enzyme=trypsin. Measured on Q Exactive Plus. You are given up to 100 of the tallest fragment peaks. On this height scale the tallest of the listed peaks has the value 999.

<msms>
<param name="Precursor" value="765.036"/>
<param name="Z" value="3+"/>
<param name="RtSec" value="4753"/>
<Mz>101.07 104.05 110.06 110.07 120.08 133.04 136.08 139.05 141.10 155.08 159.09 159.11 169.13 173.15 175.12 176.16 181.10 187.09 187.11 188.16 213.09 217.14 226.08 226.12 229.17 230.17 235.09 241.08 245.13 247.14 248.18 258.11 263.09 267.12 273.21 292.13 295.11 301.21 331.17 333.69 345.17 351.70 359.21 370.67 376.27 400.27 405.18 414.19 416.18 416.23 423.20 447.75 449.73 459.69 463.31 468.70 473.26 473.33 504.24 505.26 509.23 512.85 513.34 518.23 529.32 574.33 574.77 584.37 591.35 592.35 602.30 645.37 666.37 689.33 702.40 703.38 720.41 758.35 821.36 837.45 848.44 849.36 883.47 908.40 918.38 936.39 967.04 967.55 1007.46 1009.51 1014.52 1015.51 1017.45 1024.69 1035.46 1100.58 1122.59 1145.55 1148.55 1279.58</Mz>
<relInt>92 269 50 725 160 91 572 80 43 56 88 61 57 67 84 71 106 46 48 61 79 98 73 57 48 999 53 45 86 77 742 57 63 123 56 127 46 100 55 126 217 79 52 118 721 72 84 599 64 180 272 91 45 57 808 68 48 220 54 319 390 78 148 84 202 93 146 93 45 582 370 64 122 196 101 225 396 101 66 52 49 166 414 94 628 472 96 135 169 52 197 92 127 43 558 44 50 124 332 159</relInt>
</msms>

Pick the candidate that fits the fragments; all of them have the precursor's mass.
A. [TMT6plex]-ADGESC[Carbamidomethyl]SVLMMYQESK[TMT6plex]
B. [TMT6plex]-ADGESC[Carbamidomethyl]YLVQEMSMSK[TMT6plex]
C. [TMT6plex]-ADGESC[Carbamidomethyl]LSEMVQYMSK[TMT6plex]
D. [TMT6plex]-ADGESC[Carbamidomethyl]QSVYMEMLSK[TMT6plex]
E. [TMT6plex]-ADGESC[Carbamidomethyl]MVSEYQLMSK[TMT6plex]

A = [TMT6plex]-ADGESC[Carbamidomethyl]SVLMMYQESK[TMT6plex]. Matched b and y ion counts: 16 for A, 8 for B, 8 for C, 8 for D and 8 for E.

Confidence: 99%
Assigned peaks:
ion	m/z
imm. Q	101.07
imm. M	104.05
imm. C(cam)	133.04
imm. Y	136.08
int(SV-CO)	159.11
int(SV)	187.11
int(LM-CO)	217.14
whole tag	230.17
int(MM-CO)	235.09
int(LM)	245.13
int(QE)	258.11
int(MM)	263.09
int(MY-CO)	267.12
a1	273.21
int(YQ)	292.13
int(MY)	295.11
b1	301.21
y4-H2O++	351.70
y1	376.27
b2	416.23
y2	463.31
y3-H2O	574.33
y3	592.35
b4	602.30
b5	689.33
y4-H2O	702.40
y4-NH3	703.38
y4	720.41
a6	821.36
b6	849.36
y5	883.47
a7	908.40
b7-H2O	918.38
b7	936.39
a8	1007.46
y6	1014.52
b8-H2O	1017.45
b8	1035.46
y7	1145.55
b9	1148.55
b10	1279.58